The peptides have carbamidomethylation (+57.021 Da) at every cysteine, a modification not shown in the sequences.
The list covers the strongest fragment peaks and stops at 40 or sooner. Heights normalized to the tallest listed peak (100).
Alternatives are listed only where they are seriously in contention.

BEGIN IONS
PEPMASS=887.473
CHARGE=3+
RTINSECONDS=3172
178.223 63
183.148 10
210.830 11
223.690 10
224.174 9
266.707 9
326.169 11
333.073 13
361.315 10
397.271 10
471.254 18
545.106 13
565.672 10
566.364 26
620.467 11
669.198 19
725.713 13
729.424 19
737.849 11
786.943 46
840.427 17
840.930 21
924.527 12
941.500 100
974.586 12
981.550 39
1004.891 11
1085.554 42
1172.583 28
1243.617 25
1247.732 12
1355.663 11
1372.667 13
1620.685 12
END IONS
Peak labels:
224.174	b2-H2O
471.254	y9++
566.364	b5
729.424	y7
840.427	y17++
840.930	y17++ 13C
924.527	b8
941.500	y9
981.550	b9
1085.554	y11
1172.583	y12
1243.617	y13
1372.667	y14
Candidate: KIPINVCVGPPIEASGSPDELGAALR (confidence 0.90)
Elemental formula: C116H194N32O37S; Calculated monoisotopic mass: 2659.4003 Da; Intensity explained: 53%; Source protein: Phospholipid/glycerol acyltransferase (MSMEI_6240, I7GFR2); Taxon: Mycolicibacterium smegmatis

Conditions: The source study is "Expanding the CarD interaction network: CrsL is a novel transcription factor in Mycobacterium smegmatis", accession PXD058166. The sample is from Mycolicibacterium smegmatis. Sample details: material: cells; genotype: ApeB-FLAG; treatment: anhydrotetracycline induction; dose: 10 ng/mL anhydrotetracycline; time: stationary phase (24 h); medium: Middlebrook 7H9 with 0.2% glycerol and 0.05% Tween 80; extract: anti-FLAG immunoprecipitation eluate. The protease here was trypsin. Instrument: Orbitrap Fusion Lumos; fragmentation: HCD.